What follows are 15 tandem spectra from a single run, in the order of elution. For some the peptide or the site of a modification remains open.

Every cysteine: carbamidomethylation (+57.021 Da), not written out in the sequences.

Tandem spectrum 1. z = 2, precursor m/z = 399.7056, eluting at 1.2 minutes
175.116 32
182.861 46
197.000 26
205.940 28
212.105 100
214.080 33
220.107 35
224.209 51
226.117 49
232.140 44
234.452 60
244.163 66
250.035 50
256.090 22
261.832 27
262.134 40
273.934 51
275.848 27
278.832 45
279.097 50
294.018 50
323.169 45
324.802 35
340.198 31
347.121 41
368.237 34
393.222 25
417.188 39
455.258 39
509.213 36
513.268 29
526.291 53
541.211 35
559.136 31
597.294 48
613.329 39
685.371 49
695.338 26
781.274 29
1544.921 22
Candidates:
1. NASAPNKP | strong, 85%
Assigned peaks:
175.116 32 ?
182.861 46 ?
197.000 26 ?
205.940 28 ?
212.105 100 ?
214.080 33 ?
220.107 35 ?
224.209 51 ?
226.117 49 ?
232.140 44 ?
234.452 60 ?
244.163 66 y2
250.035 50 ?
256.090 22 b3-NH3
261.832 27 ?
262.134 40 ?
273.934 51 ?
275.848 27 ?
278.832 45 ?
279.097 50 ?
294.018 50 ?
323.169 45 ?
324.802 35 ?
340.198 31 y3-H2O
347.121 41 ?
368.237 34 ?
393.222 25 ?
417.188 39 ?
455.258 39 y4
509.213 36 ?
513.268 29 ?
526.291 53 y5
541.211 35 ?
559.136 31 ?
597.294 48 ?
613.329 39 y6
685.371 49 ?
695.338 26 ?
781.274 29 ?
1544.921 22 ?

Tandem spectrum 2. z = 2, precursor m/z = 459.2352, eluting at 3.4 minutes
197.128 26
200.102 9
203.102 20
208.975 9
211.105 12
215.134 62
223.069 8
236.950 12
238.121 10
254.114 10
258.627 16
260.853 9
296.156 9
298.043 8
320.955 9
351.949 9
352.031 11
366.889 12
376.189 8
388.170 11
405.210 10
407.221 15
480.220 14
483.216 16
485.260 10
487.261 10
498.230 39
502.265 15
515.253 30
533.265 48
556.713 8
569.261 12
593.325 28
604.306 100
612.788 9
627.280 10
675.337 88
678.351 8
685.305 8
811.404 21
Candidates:
1. EIAAQTER | strong, 90%
Assigned peaks:
197.128 26 ?
200.102 9 ?
203.102 20 ?
208.975 9 ?
211.105 12 ?
215.134 62 ?
223.069 8 ?
236.950 12 ?
238.121 10 ?
254.114 10 ?
258.627 16 y4-NH3 2+
260.853 9 ?
296.156 9 b3-H2O
298.043 8 ?
320.955 9 ?
351.949 9 ?
352.031 11 ?
366.889 12 ?
376.189 8 ?
388.170 11 ?
405.210 10 y3
407.221 15 ?
480.220 14 ?
483.216 16 ?
485.260 10 ?
487.261 10 ?
498.230 39 ?
502.265 15 ?
515.253 30 y4-H2O
533.265 48 y4
556.713 8 ?
569.261 12 ?
593.325 28 ?
604.306 100 y5
612.788 9 ?
627.280 10 ?
675.337 88 y6
678.351 8 ?
685.305 8 ?
811.404 21 ?

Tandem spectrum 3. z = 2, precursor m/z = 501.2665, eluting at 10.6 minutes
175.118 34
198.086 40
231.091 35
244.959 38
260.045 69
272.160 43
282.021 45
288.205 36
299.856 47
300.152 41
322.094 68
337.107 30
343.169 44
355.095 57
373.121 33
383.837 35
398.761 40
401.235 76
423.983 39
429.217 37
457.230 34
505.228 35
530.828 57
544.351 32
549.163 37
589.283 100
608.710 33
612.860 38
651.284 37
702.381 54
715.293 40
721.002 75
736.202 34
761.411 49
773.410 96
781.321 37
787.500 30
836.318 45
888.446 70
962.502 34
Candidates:
1. IDALVEEGR | strong, 85%
Assigned peaks:
175.118 34 y1
198.086 40 ?
231.091 35 ?
244.959 38 ?
260.045 69 ?
272.160 43 a3
282.021 45 ?
288.205 36 ?
299.856 47 ?
300.152 41 b3
322.094 68 ?
337.107 30 ?
343.169 44 y3-H2O
355.095 57 ?
373.121 33 ?
383.837 35 ?
398.761 40 ?
401.235 76 ?
423.983 39 ?
429.217 37 ?
457.230 34 ?
505.228 35 ?
530.828 57 ?
544.351 32 ?
549.163 37 ?
589.283 100 y5
608.710 33 ?
612.860 38 ?
651.284 37 ?
702.381 54 y6
715.293 40 ?
721.002 75 ?
736.202 34 ?
761.411 49 ?
773.410 96 y7
781.321 37 ?
787.500 30 ?
836.318 45 ?
888.446 70 y8
962.502 34 ?

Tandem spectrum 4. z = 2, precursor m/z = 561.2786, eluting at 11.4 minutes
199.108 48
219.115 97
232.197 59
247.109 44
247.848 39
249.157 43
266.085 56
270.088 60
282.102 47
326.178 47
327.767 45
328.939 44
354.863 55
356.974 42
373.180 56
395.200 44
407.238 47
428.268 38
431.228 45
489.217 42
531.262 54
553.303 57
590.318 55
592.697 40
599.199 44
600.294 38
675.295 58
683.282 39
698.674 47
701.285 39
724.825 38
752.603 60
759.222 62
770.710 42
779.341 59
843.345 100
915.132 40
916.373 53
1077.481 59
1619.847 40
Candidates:
1. M[+15.9949]VGDLSGIADK | weak, 45%
Assigned peaks:
199.108 48 ?
219.115 97 a2
232.197 59 ?
247.109 44 b2
247.848 39 ?
249.157 43 ?
266.085 56 ?
270.088 60 ?
282.102 47 ?
326.178 47 ?
327.767 45 ?
328.939 44 ?
354.863 55 ?
356.974 42 ?
373.180 56 ?
395.200 44 ?
407.238 47 ?
428.268 38 ?
431.228 45 ?
489.217 42 ?
531.262 54 ?
553.303 57 ?
590.318 55 y6
592.697 40 ?
599.199 44 ?
600.294 38 ?
675.295 58 ?
683.282 39 ?
698.674 47 ?
701.285 39 ?
724.825 38 ?
752.603 60 ?
759.222 62 ?
770.710 42 ?
779.341 59 ?
843.345 100 ?
915.132 40 ?
916.373 53 ?
1077.481 59 ?
1619.847 40 ?

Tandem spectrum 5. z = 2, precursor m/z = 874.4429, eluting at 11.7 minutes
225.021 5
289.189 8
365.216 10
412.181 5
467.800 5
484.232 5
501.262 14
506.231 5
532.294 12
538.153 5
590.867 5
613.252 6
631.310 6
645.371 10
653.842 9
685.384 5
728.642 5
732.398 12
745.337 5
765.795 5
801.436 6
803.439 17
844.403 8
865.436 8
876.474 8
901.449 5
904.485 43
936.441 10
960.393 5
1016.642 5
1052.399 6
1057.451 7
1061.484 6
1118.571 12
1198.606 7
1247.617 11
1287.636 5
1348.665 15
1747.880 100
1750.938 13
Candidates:
1. VTAQTEDVTASIQQTR | very strong, 99%
Assigned peaks:
225.021 5 ?
289.189 8 ?
365.216 10 ?
412.181 5 ?
467.800 5 ?
484.232 5 b5-NH3
501.262 14 b5
506.231 5 ?
532.294 12 ?
538.153 5 ?
590.867 5 ?
613.252 6 ?
631.310 6 ?
645.371 10 y5
653.842 9 ?
685.384 5 ?
728.642 5 ?
732.398 12 y6
745.337 5 b7
765.795 5 ?
801.436 6 ?
803.439 17 y7
844.403 8 b8
865.436 8 p-H2O 2+
876.474 8 ?
901.449 5 ?
904.485 43 y8
936.441 10 ?
960.393 5 ?
1016.642 5 ?
1052.399 6 ?
1057.451 7 ?
1061.484 6 ?
1118.571 12 y10
1198.606 7 b12-H2O
1247.617 11 y11
1287.636 5 ?
1348.665 15 y12
1747.880 100 p
1750.938 13 ?

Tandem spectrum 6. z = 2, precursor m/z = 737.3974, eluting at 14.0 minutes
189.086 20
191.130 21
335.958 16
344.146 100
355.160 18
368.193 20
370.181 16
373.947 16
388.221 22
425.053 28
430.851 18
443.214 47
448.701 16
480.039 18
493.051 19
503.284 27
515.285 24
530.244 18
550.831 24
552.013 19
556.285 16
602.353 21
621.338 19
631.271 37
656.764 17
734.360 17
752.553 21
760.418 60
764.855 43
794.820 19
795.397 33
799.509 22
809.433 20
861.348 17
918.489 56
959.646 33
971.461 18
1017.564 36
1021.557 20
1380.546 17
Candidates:
1. IDDLVSAGTVVEQK | strong, 90%
Assigned peaks:
189.086 20 ?
191.130 21 ?
335.958 16 ?
344.146 100 b3
355.160 18 ?
368.193 20 ?
370.181 16 ?
373.947 16 ?
388.221 22 ?
425.053 28 ?
430.851 18 ?
443.214 47 int(DDLV)
448.701 16 ?
480.039 18 ?
493.051 19 ?
503.284 27 y4
515.285 24 ?
530.244 18 ?
550.831 24 ?
552.013 19 ?
556.285 16 ?
602.353 21 y5
621.338 19 ?
631.271 37 ?
656.764 17 ?
734.360 17 ?
752.553 21 ?
760.418 60 y7
764.855 43 ?
794.820 19 ?
795.397 33 ?
799.509 22 ?
809.433 20 ?
861.348 17 ?
918.489 56 y9
959.646 33 ?
971.461 18 ?
1017.564 36 y10
1021.557 20 ?
1380.546 17 ?

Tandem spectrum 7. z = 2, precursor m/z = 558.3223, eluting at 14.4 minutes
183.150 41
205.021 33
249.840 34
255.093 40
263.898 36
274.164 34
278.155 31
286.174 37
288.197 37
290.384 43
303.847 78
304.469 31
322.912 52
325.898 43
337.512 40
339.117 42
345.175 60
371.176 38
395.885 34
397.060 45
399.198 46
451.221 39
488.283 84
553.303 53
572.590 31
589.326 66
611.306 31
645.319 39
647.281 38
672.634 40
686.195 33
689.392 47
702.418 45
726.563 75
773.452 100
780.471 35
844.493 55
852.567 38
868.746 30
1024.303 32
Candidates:
1. AVTAALTALER | strong, 95%
Assigned peaks:
183.150 41 ?
205.021 33 ?
249.840 34 ?
255.093 40 ?
263.898 36 ?
274.164 34 ?
278.155 31 ?
286.174 37 ?
288.197 37 ?
290.384 43 ?
303.847 78 ?
304.469 31 ?
322.912 52 ?
325.898 43 ?
337.512 40 ?
339.117 42 ?
345.175 60 ?
371.176 38 ?
395.885 34 ?
397.060 45 ?
399.198 46 ?
451.221 39 ?
488.283 84 y4
553.303 53 ?
572.590 31 ?
589.326 66 y5
611.306 31 ?
645.319 39 ?
647.281 38 ?
672.634 40 ?
686.195 33 ?
689.392 47 ?
702.418 45 y6
726.563 75 ?
773.452 100 y7
780.471 35 ?
844.493 55 y8
852.567 38 ?
868.746 30 ?
1024.303 32 ?

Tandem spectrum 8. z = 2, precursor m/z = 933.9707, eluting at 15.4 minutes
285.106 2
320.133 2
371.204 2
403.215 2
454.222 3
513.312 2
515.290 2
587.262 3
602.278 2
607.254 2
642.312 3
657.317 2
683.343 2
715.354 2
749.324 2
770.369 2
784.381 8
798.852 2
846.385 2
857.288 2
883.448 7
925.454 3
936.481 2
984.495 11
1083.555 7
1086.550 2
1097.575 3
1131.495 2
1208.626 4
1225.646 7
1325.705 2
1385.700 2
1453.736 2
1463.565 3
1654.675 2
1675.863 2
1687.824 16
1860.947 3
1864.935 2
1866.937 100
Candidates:
1. LGAGDEVQLTVTTQYGSK | strong, 90%
Assigned peaks:
285.106 2 ?
320.133 2 ?
371.204 2 ?
403.215 2 int(TVTT)
454.222 3 y4
513.312 2 ?
515.290 2 ?
587.262 3 ?
602.278 2 ?
607.254 2 ?
642.312 3 b7
657.317 2 ?
683.343 2 y6
715.354 2 ?
749.324 2 ?
770.369 2 b8
784.381 8 y7
798.852 2 ?
846.385 2 ?
857.288 2 ?
883.448 7 b9
925.454 3 p-NH3 2+
936.481 2 ?
984.495 11 b10
1083.555 7 b11
1086.550 2 ?
1097.575 3 y10
1131.495 2 ?
1208.626 4 y11-NH3
1225.646 7 y11
1325.705 2 ?
1385.700 2 ?
1453.736 2 y13
1463.565 3 ?
1654.675 2 ?
1675.863 2 ?
1687.824 16 ?
1860.947 3 ?
1864.935 2 ?
1866.937 100 p

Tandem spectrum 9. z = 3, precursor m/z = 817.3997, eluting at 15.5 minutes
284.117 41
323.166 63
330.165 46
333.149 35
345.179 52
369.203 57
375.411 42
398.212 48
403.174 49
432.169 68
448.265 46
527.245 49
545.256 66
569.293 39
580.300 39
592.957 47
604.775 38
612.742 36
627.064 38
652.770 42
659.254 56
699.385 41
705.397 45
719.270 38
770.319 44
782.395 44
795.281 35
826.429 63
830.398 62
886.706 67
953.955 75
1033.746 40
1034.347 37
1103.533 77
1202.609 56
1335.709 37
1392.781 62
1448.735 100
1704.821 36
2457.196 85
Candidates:
1. SQSEIPALDSATEQGQFTNTPTK | weak, 60%
Assigned peaks:
284.117 41 ?
323.166 63 ?
330.165 46 ?
333.149 35 ?
345.179 52 ?
369.203 57 ?
375.411 42 ?
398.212 48 ?
403.174 49 ?
432.169 68 b4
448.265 46 ?
527.245 49 b5-H2O
545.256 66 b5
569.293 39 ?
580.300 39 ?
592.957 47 ?
604.775 38 ?
612.742 36 ?
627.064 38 ?
652.770 42 ?
659.254 56 ?
699.385 41 ?
705.397 45 ?
719.270 38 ?
770.319 44 ?
782.395 44 ?
795.281 35 ?
826.429 63 b8
830.398 62 ?
886.706 67 ?
953.955 75 ?
1033.746 40 ?
1034.347 37 ?
1103.533 77 y10-H2O
1202.609 56 ?
1335.709 37 ?
1392.781 62 ?
1448.735 100 ?
1704.821 36 ?
2457.196 85 ?

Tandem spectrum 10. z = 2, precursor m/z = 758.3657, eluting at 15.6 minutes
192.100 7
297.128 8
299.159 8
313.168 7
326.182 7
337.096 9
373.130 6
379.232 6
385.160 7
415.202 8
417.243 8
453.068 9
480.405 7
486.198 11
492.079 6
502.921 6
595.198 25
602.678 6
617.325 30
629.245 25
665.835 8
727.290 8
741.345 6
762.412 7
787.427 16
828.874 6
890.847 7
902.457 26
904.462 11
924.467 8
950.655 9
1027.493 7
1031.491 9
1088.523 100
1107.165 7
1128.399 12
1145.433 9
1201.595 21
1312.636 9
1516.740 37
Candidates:
1. GQELGEDAVAELER | very strong, 99%
Assigned peaks:
192.100 7 ?
297.128 8 ?
299.159 8 ?
313.168 7 ?
326.182 7 ?
337.096 9 ?
373.130 6 ?
379.232 6 ?
385.160 7 ?
415.202 8 ?
417.243 8 y3
453.068 9 ?
480.405 7 ?
486.198 11 ?
492.079 6 ?
502.921 6 ?
595.198 25 ?
602.678 6 ?
617.325 30 y5
629.245 25 ?
665.835 8 y12 2+
727.290 8 ?
741.345 6 ?
762.412 7 ?
787.427 16 y7
828.874 6 ?
890.847 7 ?
902.457 26 y8
904.462 11 ?
924.467 8 ?
950.655 9 ?
1027.493 7 ?
1031.491 9 y9
1088.523 100 y10
1107.165 7 ?
1128.399 12 ?
1145.433 9 ?
1201.595 21 y11
1312.636 9 y12-H2O
1516.740 37 ?

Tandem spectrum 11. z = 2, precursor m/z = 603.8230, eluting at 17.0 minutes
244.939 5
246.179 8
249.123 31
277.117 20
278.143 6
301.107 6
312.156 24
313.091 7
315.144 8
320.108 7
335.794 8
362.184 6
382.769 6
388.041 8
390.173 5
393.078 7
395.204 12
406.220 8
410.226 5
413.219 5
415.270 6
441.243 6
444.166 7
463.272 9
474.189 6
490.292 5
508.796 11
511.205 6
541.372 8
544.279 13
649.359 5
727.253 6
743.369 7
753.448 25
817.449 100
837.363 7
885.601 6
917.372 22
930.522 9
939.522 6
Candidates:
1. EFLPDVM[+15.9949]IVK | very weak, 35%
Assigned peaks:
244.939 5 ?
246.179 8 y2
249.123 31 a2
277.117 20 b2
278.143 6 ?
301.107 6 ?
312.156 24 int(PDV)
313.091 7 ?
315.144 8 ?
320.108 7 ?
335.794 8 ?
362.184 6 ?
382.769 6 ?
388.041 8 ?
390.173 5 ?
393.078 7 ?
395.204 12 ?
406.220 8 ?
410.226 5 ?
413.219 5 ?
415.270 6 ?
441.243 6 ?
444.166 7 ?
463.272 9 ?
474.189 6 ?
490.292 5 ?
508.796 11 ?
511.205 6 ?
541.372 8 y5-CH4SO
544.279 13 ?
649.359 5 ?
727.253 6 ?
743.369 7 ?
753.448 25 y7-CH4SO
817.449 100 y7
837.363 7 ?
885.601 6 ?
917.372 22 ?
930.522 9 y8
939.522 6 ?

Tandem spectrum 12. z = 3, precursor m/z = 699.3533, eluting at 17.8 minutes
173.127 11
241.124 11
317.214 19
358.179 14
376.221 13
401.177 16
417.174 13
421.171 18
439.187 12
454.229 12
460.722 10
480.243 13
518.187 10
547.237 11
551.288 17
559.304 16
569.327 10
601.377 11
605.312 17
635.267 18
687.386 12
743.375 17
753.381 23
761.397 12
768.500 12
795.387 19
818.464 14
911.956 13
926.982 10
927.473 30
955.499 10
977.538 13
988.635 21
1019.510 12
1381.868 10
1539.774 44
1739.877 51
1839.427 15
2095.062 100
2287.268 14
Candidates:
1. VSGIAEQQAATLHDWLTQK | strong, 90%
Assigned peaks:
173.127 11 ?
241.124 11 ?
317.214 19 ?
358.179 14 ?
376.221 13 y3
401.177 16 ?
417.174 13 ?
421.171 18 ?
439.187 12 ?
454.229 12 ?
460.722 10 ?
480.243 13 ?
518.187 10 ?
547.237 11 ?
551.288 17 ?
559.304 16 ?
569.327 10 ?
601.377 11 ?
605.312 17 ?
635.267 18 ?
687.386 12 ?
743.375 17 ?
753.381 23 ?
761.397 12 y13-H2O 2+
768.500 12 ?
795.387 19 ?
818.464 14 ?
911.956 13 ?
926.982 10 y16 2+
927.473 30 y7
955.499 10 b10
977.538 13 ?
988.635 21 ?
1019.510 12 ?
1381.868 10 ?
1539.774 44 ?
1739.877 51 y15
1839.427 15 ?
2095.062 100 ?
2287.268 14 ?

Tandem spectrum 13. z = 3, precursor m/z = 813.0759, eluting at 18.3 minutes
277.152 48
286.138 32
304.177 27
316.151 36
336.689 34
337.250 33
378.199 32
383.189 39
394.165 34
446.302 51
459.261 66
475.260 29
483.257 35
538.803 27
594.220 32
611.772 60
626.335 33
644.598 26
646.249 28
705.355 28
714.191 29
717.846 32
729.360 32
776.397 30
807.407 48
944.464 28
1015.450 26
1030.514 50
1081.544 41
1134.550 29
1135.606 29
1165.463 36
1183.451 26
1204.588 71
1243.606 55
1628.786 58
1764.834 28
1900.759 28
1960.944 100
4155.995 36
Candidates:
1. YLTVPVSEGSTVALEYTHSVER | strong, 90%
Assigned peaks:
277.152 48 b2
286.138 32 ?
304.177 27 ?
316.151 36 ?
336.689 34 ?
337.250 33 ?
378.199 32 b3
383.189 39 ?
394.165 34 ?
446.302 51 ?
459.261 66 b4-H2O
475.260 29 ?
483.257 35 ?
538.803 27 ?
594.220 32 ?
611.772 60 ?
626.335 33 ?
644.598 26 ?
646.249 28 ?
705.355 28 ?
714.191 29 ?
717.846 32 ?
729.360 32 ?
776.397 30 ?
807.407 48 p-NH3 3+
944.464 28 ?
1015.450 26 ?
1030.514 50 y19 2+
1081.544 41 ?
1134.550 29 b11
1135.606 29 ?
1165.463 36 ?
1183.451 26 ?
1204.588 71 y10
1243.606 55 ?
1628.786 58 ?
1764.834 28 y16
1900.759 28 ?
1960.944 100 y18
4155.995 36 ?

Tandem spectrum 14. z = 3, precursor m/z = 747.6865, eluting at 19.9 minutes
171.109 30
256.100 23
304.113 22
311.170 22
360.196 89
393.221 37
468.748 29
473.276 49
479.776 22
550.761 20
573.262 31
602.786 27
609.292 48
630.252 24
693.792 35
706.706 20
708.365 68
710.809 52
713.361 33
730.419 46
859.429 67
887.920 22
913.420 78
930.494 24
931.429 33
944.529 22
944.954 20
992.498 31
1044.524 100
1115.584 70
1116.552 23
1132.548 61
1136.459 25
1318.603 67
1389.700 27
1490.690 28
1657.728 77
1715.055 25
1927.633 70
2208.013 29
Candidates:
1. FASNYHDETALGNLVTDAFR | strong, 90%
Assigned peaks:
171.109 30 ?
256.100 23 ?
304.113 22 ?
311.170 22 ?
360.196 89 ?
393.221 37 y3
468.748 29 ?
473.276 49 ?
479.776 22 ?
550.761 20 ?
573.262 31 ?
602.786 27 ?
609.292 48 y5
630.252 24 ?
693.792 35 ?
706.706 20 ?
708.365 68 y6
710.809 52 b13 2+
713.361 33 ?
730.419 46 ?
859.429 67 ?
887.920 22 ?
913.420 78 ?
930.494 24 ?
931.429 33 ?
944.529 22 ?
944.954 20 ?
992.498 31 y9
1044.524 100 ?
1115.584 70 ?
1116.552 23 ?
1132.548 61 ?
1136.459 25 b10
1318.603 67 ?
1389.700 27 y13-NH3
1490.690 28 ?
1657.728 77 ?
1715.055 25 ?
1927.633 70 ?
2208.013 29 ?

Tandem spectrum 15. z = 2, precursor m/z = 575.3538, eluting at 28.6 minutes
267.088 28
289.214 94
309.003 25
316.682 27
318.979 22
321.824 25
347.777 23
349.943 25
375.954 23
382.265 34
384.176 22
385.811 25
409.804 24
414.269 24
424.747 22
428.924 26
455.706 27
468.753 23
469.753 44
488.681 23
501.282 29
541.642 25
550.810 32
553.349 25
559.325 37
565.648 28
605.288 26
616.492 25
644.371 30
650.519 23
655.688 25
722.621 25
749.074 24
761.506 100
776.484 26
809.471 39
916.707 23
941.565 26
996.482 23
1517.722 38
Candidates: unknown

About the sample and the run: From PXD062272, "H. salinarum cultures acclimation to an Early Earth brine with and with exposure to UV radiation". The analysed material came from Halobacterium salinarum NRC-1. Recorded for this sample: strain: NRC-1; material: cell envelope extract; extract: cell envelope proteins, tryptic digest. Proteins were subjected to digestion with trypsin. MS/MS acquired on maXis.